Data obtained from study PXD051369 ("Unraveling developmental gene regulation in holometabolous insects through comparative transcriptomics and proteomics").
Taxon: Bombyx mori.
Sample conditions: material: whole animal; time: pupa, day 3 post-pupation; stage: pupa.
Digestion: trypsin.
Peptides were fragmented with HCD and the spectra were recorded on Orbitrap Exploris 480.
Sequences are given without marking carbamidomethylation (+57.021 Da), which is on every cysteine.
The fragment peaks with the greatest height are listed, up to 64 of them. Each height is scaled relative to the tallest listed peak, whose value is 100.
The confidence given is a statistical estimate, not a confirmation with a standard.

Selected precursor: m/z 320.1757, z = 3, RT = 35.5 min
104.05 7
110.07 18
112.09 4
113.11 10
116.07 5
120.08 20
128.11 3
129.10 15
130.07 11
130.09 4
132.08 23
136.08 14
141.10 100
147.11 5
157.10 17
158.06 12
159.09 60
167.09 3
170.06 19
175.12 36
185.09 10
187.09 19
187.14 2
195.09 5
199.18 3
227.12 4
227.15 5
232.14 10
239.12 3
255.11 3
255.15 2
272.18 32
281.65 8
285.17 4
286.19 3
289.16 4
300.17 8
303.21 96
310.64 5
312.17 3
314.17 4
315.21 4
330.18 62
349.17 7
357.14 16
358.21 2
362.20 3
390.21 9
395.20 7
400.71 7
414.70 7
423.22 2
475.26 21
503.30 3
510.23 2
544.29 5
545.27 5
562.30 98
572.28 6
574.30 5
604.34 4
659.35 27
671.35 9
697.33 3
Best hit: LWPSGDKR (very strong, 99%)
Modifications: none
Formula: C43H67N13O12
Error: +2.1 ppm
Backbone bonds with an ion: 6 of 7
Precursor neutral mass: 957.505 Da
Stretches of unproven order: G5-D6
Fragment matches:
104.05 7 ?
110.07 18 ?
112.09 4 R-NH3 immonium
113.11 10 ?
116.07 5 ?
120.08 20 ?
128.11 3 ?
129.10 15 ?
130.07 11 ?
130.09 4 ?
132.08 23 ?
136.08 14 ?
141.10 100 ?
147.11 5 ?
157.10 17 int PS-CO
158.06 12 ?
159.09 60 W immonium
167.09 3 ?
170.06 19 ?
175.12 36 y1
185.09 10 int PS
187.09 19 ?
187.14 2 ?
195.09 5 ?
199.18 3 ?
227.12 4 ?
227.15 5 ?
232.14 10 ?
239.12 3 ?
255.11 3 ?
255.15 2 ?
272.18 32 a2
281.65 8 y5 2+
285.17 4 ?
286.19 3 y2-NH3
289.16 4 ?
300.17 8 b2
303.21 96 y2
310.64 5 ?
312.17 3 ?
314.17 4 parent-H2O 3+
315.21 4 ?
330.18 62 y6 2+
349.17 7 ?
357.14 16 int PSGD
358.21 2 ?
362.20 3 ?
390.21 9 ?
395.20 7 ?
400.71 7 ?
414.70 7 y7-NH3 2+
423.22 2 y7 2+
475.26 21 y4
503.30 3 ?
510.23 2 ?
544.29 5 y5-H2O
545.27 5 y5-NH3
562.30 98 y5
572.28 6 ?
574.30 5 ?
604.34 4 ?
659.35 27 y6
671.35 9 ?
697.33 3 ?